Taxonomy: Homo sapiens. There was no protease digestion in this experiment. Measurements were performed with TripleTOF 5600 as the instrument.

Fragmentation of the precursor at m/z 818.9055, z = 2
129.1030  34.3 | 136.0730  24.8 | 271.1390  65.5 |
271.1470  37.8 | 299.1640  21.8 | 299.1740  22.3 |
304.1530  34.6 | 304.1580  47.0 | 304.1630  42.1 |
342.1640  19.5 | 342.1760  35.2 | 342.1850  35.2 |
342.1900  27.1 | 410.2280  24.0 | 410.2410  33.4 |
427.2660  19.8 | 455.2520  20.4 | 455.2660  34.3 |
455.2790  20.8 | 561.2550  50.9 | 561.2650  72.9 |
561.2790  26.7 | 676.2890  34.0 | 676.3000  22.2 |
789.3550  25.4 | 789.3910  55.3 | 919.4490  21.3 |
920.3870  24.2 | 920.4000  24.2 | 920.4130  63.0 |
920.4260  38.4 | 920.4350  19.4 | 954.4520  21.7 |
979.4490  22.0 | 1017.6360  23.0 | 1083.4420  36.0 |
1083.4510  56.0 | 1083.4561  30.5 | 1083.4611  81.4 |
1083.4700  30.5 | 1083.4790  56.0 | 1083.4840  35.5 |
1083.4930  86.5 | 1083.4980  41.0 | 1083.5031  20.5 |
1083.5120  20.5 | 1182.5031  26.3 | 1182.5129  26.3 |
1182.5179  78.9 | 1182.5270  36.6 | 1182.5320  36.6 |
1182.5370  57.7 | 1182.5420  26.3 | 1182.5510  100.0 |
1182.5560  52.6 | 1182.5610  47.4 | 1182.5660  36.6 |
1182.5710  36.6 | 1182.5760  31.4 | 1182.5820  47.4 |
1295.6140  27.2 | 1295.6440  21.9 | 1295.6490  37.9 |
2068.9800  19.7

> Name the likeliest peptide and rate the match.
GVNAIVYMIDAADRE
Match confidence: 99%

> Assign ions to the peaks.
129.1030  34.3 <a2> | 136.0730  24.8 <imm. Y> | 271.1390  65.5 <b3> |
271.1470  37.8 <unassigned> | 299.1640  21.8 <unassigned> | 299.1740  22.3 <int NAI> |
304.1530  34.6 <unassigned> | 304.1580  47.0 <unassigned> | 304.1630  42.1 <y2> |
342.1640  19.5 <unassigned> | 342.1760  35.2 <b4> | 342.1850  35.2 <unassigned> |
342.1900  27.1 <unassigned> | 410.2280  24.0 <unassigned> | 410.2410  33.4 <unassigned> |
427.2660  19.8 <a5> | 455.2520  20.4 <unassigned> | 455.2660  34.3 <b5> |
455.2790  20.8 <unassigned> | 561.2550  50.9 <unassigned> | 561.2650  72.9 <y5> |
561.2790  26.7 <unassigned> | 676.2890  34.0 <y6> | 676.3000  22.2 <unassigned> |
789.3550  25.4 <unassigned> | 789.3910  55.3 <y7> | 919.4490  21.3 <unassigned> |
920.3870  24.2 <unassigned> | 920.4000  24.2 <unassigned> | 920.4130  63.0 <y8> |
920.4260  38.4 <unassigned> | 920.4350  19.4 <unassigned> | 954.4520  21.7 <unassigned> |
979.4490  22.0 <unassigned> | 1017.6360  23.0 <unassigned> | 1083.4420  36.0 <unassigned> |
1083.4510  56.0 <unassigned> | 1083.4561  30.5 <unassigned> | 1083.4611  81.4 <unassigned> |
1083.4700  30.5 <unassigned> | 1083.4790  56.0 <y9> | 1083.4840  35.5 <unassigned> |
1083.4930  86.5 <unassigned> | 1083.4980  41.0 <unassigned> | 1083.5031  20.5 <unassigned> |
1083.5120  20.5 <unassigned> | 1182.5031  26.3 <unassigned> | 1182.5129  26.3 <unassigned> |
1182.5179  78.9 <unassigned> | 1182.5270  36.6 <unassigned> | 1182.5320  36.6 <unassigned> |
1182.5370  57.7 <unassigned> | 1182.5420  26.3 <y10> | 1182.5510  100.0 <unassigned> |
1182.5560  52.6 <unassigned> | 1182.5610  47.4 <unassigned> | 1182.5660  36.6 <unassigned> |
1182.5710  36.6 <unassigned> | 1182.5760  31.4 <unassigned> | 1182.5820  47.4 <unassigned> |
1295.6140  27.2 <unassigned> | 1295.6440  21.9 <y11> | 1295.6490  37.9 <unassigned> |
2068.9800  19.7 <unassigned>

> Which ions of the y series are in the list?
y2, y5, y6, y7, y8, y9, y10 and y11.

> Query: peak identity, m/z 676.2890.
Ion y6 is the peak at m/z 676.2890: the last 6 residues (DAADRE), charge 1+.